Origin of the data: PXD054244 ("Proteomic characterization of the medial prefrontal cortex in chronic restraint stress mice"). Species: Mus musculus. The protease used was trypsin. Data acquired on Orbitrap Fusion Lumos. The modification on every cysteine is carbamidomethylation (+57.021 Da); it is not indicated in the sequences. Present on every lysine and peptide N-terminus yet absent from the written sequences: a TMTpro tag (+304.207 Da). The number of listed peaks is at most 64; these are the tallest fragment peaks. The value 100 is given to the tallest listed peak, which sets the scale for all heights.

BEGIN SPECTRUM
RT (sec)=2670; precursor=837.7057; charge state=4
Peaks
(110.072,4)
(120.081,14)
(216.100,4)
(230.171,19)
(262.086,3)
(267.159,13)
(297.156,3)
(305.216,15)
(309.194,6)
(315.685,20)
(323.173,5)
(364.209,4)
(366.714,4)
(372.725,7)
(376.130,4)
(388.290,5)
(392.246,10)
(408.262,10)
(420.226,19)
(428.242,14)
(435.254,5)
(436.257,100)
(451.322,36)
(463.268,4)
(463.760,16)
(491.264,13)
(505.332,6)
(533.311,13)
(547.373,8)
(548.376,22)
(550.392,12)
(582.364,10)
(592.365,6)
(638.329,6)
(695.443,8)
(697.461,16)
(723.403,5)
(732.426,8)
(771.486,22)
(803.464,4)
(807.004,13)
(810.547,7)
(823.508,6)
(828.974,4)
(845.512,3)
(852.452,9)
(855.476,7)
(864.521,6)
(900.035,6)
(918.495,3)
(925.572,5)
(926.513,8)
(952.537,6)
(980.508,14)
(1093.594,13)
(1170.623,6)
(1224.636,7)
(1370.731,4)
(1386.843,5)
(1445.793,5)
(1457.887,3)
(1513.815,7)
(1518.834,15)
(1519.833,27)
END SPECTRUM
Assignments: y1+ = 451.32 | y2+ = 550.39 | y3+ = 697.46 | y4+ = 810.55 | y5+ = 925.57 | y8++ = 771.49 | y9++ = 807.00 | y10++ = 864.52 | y11++ = 900.04 | b1+ = 436.26 | b2+ = 533.31 | b5+ = 855.48 | b6+ = 926.51 | a1+ = 408.26 | internal PQA = 297.16 | internal PPQ = 323.17 | internal TCN = 376.13 | internal PPPQ = 420.23 | internal PPPQA = 491.26 | internal PPPQAF = 638.33 | internal PSKD = 732.43 | internal PSKDI = 845.51 | immonium F = 120.08 | tag ion = 305.22
Putative peptide: MPPPQAFTCNTADAPSKDIFVK, near certain
Elemental formula: C132[13C]21H242N30[15N]6O42S2; Monoisotopic mass: 3346.7875 Da; Error: +1.8 ppm; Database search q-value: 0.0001; Protein: Mitochondrial Rho GTPase 1 (Rhot1, Q8BG51); Stretches of unproven order: P3-Q5, F7-T11, P15-K17